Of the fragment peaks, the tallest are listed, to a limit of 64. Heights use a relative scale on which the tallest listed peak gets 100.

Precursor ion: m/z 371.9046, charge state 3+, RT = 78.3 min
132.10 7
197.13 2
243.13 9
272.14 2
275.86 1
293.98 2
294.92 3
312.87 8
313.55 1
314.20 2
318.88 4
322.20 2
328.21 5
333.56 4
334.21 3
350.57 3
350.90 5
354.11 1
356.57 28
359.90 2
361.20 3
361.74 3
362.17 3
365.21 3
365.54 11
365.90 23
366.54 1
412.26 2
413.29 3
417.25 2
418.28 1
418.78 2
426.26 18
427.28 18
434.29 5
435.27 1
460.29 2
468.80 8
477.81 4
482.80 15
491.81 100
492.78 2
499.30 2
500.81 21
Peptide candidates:
* DRVKKIIEL	more likely than not, 65%
* LTRQKELLL	less likely, 25%
The evidence is split between these peptides.
Observed mass: 1112.692 Da
Peak identities for the leading candidate:
132.10	y1
243.13	y2-H2O
272.14	b2
314.20	b5 2+
333.56	y8 3+
361.74	b6-H2O 2+
365.90	precursor-H2O 3+
418.28	b7-H2O 2+
427.28	b7 2+
482.80	b8-H2O 2+
491.81	b8 2+
499.30	b4

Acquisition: Biological source: Homo sapiens. Sample conditions: material: peripheral blood mononuclear cells; clinical group: acute myeloid leukemia; extract: HLA-bound peptides (immunoprecipitation). A protease was not used on the sample before the peptides were measured. Tandem mass spectra were obtained by CID.